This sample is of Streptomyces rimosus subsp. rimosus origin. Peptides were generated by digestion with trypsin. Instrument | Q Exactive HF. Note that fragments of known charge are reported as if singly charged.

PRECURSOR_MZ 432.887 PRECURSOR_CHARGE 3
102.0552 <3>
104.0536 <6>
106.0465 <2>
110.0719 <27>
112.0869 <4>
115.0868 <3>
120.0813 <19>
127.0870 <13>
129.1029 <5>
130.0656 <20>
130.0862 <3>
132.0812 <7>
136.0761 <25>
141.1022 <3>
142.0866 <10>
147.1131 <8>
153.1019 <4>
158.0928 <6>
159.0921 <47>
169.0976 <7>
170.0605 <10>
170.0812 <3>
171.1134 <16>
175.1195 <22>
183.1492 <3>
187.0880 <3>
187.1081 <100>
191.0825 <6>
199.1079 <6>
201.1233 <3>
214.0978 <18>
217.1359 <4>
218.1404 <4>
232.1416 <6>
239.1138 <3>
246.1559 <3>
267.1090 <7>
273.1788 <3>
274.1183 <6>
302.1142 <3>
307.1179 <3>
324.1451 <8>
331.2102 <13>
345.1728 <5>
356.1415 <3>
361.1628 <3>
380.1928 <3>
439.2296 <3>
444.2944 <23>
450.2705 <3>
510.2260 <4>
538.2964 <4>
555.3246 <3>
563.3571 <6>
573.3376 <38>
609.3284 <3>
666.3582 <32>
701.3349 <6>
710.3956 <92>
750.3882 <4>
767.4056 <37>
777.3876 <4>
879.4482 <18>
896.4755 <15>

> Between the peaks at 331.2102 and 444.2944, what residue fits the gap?
A difference of 113.0842 is observed; it matches leucine or isoleucine (L/I), residue mass 113.0841.

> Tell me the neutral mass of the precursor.
1295.639 Da, i.e. (m/z − 1.00728) × 3.

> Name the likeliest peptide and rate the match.
DVWWHEIVGR
Confidence in the match: secure
Alternative assignments: -

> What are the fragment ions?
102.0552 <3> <E immonium>
104.0536 <6> <?>
106.0465 <2> <?>
110.0719 <27> <H immonium>
112.0869 <4> <R-NH3 immonium>
115.0868 <3> <?>
120.0813 <19> <?>
127.0870 <13> <?>
129.1029 <5> <?>
130.0656 <20> <?>
130.0862 <3> <?>
132.0812 <7> <?>
136.0761 <25> <?>
141.1022 <3> <?>
142.0866 <10> <?>
147.1131 <8> <?>
153.1019 <4> <?>
158.0928 <6> <y1-NH3>
159.0921 <47> <W immonium>
169.0976 <7> <?>
170.0605 <10> <?>
170.0812 <3> <?>
171.1134 <16> <?>
175.1195 <22> <y1>
183.1492 <3> <?>
187.0880 <3> <?>
187.1081 <100> <a2>
191.0825 <6> <?>
199.1079 <6> <?>
201.1233 <3> <?>
214.0978 <18> <?>
217.1359 <4> <?>
218.1404 <4> <?>
232.1416 <6> <y2>
239.1138 <3> <int(HE-CO)>
246.1559 <3> <?>
267.1090 <7> <int(HE)>
273.1788 <3> <?>
274.1183 <6> <?>
302.1142 <3> <?>
307.1179 <3> <?>
324.1451 <8> <int(WH)>
331.2102 <13> <y3>
345.1728 <5> <?>
356.1415 <3> <?>
361.1628 <3> <?>
380.1928 <3> <int(HEI)>
439.2296 <3> <?>
444.2944 <23> <y4>
450.2705 <3> <?>
510.2260 <4> <int(WWH)>
538.2964 <4> <?>
555.3246 <3> <y5-H2O>
563.3571 <6> <?>
573.3376 <38> <y5>
609.3284 <3> <?>
666.3582 <32> <?>
701.3349 <6> <?>
710.3956 <92> <y6>
750.3882 <4> <?>
767.4056 <37> <?>
777.3876 <4> <?>
879.4482 <18> <y7-NH3>
896.4755 <15> <y7>

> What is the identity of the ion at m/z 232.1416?
You are looking at y2 at m/z 232.1416, which corresponds to the last 2 residues (GR), charge 1+.

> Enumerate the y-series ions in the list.
y1, y2, y3, y4, y5, y6 and y7.